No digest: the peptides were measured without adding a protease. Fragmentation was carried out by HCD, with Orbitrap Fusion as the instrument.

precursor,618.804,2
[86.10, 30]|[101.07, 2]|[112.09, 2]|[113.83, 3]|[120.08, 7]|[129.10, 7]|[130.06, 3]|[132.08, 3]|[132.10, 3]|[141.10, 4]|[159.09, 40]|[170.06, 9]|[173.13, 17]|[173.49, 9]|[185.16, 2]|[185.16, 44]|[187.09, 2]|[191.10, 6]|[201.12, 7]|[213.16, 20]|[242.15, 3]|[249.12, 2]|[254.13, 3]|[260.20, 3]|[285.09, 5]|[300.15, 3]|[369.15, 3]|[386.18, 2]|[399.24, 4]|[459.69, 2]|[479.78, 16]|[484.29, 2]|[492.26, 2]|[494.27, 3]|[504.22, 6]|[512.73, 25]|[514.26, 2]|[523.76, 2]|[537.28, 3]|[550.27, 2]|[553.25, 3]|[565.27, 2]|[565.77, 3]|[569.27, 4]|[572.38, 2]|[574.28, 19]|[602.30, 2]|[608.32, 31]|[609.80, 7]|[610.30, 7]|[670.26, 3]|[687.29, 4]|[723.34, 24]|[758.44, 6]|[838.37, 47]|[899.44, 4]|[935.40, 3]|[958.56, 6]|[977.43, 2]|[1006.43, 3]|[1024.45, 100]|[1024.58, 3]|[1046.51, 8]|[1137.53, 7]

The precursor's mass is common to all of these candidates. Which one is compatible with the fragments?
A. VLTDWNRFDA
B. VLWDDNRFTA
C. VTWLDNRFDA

B

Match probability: 0.99
Fragment ions: y2 at 191.10, y4 at 494.27, y5 at 608.32, y6 at 723.34, y7 at 838.37, y8 at 1024.45, y8 2+ at 512.73, y9 at 1137.53, y9 2+ at 569.27, b2 at 213.16, b3 at 399.24, b4 at 514.26, b7 at 899.44, b8 at 1046.51, b8 2+ at 523.76, b9 2+ at 574.28, y8-H2O at 1006.43, y8-NH3 2+ at 504.22, b9-H2O 2+ at 565.27, b9-NH3 2+ at 565.77, a2 at 185.16, parent-H2O 2+ at 609.80, FT internal at 249.12, DNR internal at 386.18, Imm-L/I at 86.10, Imm-R-NH3 at 112.09, Imm-F at 120.08, Imm-W at 159.09, parent-H2O 2+ isotope at 610.30